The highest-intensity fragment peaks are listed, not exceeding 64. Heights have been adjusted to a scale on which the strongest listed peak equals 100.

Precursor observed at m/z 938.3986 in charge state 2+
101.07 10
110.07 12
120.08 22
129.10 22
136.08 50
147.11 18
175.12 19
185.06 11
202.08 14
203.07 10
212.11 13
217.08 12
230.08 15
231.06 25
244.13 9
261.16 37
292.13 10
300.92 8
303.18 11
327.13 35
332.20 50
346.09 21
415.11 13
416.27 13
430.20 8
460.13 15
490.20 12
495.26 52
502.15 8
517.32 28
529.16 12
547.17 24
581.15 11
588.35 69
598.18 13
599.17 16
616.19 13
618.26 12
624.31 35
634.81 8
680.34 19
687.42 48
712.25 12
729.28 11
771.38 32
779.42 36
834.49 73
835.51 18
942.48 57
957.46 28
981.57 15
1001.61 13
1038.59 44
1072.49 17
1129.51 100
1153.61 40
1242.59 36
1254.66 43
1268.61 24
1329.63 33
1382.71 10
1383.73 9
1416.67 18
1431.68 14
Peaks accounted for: 120.08 -> Imm-F; 129.10 -> y1-H2O; 136.08 -> Imm-Y; 147.11 -> y1; 202.08 -> NS internal; 203.07 -> a2; 230.08 -> DN internal; 231.06 -> b2; 244.13 -> y2-NH3; 261.16 -> y2; 332.20 -> y3; 346.09 -> b3; 460.13 -> b4; 495.26 -> y4; 529.16 -> b5-H2O; 547.17 -> b5; 616.19 -> b6-H2O; 624.31 -> y5; 729.28 -> b7-H2O; 771.38 -> y6; 957.46 -> y7; 1072.49 -> y8; 1129.51 -> y9; 1242.59 -> y10; 1329.63 -> y11; 1416.67 -> y12
Best hit: DDDNSSLGDWFEYANK [firm, 99%]
Formula: C81H110N20O32
Share of listed intensity explained: 46%
Cleavages seen: 14 of 15
Neutral mass: 1874.783 Da

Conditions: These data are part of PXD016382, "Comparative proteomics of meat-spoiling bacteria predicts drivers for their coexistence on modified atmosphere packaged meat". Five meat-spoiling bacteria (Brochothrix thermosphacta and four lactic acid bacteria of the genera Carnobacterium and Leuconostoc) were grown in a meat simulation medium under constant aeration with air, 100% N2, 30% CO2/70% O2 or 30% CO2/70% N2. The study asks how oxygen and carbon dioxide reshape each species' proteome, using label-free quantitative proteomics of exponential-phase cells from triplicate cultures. Recorded for this sample: material: bacterial cells; medium: meat simulation medium; time: exponential growth phase. The enzyme used for digestion was trypsin. Instrument used: Q Exactive HF-X. Fragmentation used: HCD.